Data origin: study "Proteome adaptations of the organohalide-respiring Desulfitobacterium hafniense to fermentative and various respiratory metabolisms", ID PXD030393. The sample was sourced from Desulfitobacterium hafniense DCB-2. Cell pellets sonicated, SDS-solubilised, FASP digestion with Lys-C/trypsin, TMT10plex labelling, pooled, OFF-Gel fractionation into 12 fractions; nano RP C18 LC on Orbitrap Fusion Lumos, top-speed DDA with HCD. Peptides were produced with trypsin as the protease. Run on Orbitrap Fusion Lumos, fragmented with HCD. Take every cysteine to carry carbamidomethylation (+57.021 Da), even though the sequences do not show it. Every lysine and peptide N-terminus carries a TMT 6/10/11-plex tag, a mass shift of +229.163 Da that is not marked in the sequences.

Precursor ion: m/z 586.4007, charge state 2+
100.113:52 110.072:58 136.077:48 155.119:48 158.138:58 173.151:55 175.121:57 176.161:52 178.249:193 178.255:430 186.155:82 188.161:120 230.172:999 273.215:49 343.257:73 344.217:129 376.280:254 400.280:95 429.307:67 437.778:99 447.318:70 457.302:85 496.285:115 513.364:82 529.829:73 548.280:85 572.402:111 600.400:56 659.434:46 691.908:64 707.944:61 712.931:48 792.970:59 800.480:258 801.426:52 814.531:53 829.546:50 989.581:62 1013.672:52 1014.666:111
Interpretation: LGISPVK
Probability: 95%
Could also be: n/a
Mods: only the fixed ones | Elemental formula: C49[13C]8H100N10[15N]2O13 | Calculated mass: 1170.7742 Da | Precursor error: +10.8 ppm | Matched intensity: 38% | Bond coverage: 5 of 6 | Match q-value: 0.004 | Protein match: CTP synthase (pyrG, Q24MK9) | Taxon: Desulfitobacterium hafniense | Stretches of unproven order: P5-V6
Interpreted peaks: cleaved tag 230.172, b1 343.257, y1 376.280, b2 400.280, b3 513.364, y3 572.402, b4 600.400, y4 659.434, y6 829.546